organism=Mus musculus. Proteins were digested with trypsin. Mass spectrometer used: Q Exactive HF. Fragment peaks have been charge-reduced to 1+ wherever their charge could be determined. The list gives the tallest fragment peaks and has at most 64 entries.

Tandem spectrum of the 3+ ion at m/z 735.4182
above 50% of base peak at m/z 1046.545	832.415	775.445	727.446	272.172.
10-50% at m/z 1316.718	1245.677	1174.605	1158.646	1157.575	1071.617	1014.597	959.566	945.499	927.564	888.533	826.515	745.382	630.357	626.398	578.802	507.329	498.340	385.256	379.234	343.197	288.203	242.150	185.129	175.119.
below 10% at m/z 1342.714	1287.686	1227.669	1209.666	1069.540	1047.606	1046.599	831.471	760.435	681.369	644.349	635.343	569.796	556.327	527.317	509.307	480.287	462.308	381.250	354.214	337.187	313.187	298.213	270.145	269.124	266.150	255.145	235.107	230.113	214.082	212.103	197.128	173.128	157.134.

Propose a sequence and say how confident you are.
#1 KPPALPNGIASSGSTVTQLIPR	firm

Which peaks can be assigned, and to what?
- internal AL-CO, 157.134
- y1+, 175.119
- internal AL, 185.129
- internal PN, 212.103
- internal TQ, 230.113
- internal QL, 242.150
- y2-NH3+, 255.145
- internal PPA, 266.150
- internal PNG, 269.124
- y2+, 272.172
- internal TQL, 343.197
- internal PPAL, 379.234
- y3+, 385.256
- b10++, 480.287
- y4+, 498.340
- b5+, 507.329
- y5+, 626.398
- y6+, 727.446
- b8+, 775.445
- y7+, 826.515
- b9+, 888.533
- y8+, 927.564
- b10+, 959.566
- y9+, 1014.597
- b11+, 1046.599
- y10+, 1071.617
- y11+, 1158.646
- y12-H2O+, 1227.669
- y12+, 1245.677
- y13+, 1316.718

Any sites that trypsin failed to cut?
None were missed.

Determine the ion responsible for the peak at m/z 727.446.
The peak at m/z 727.446 is y6+: the last 6 residues (TQLIPR), charge 1+.

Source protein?
Roquin-1 (Rc3h1, Q4VGL6), residues 489 to 510.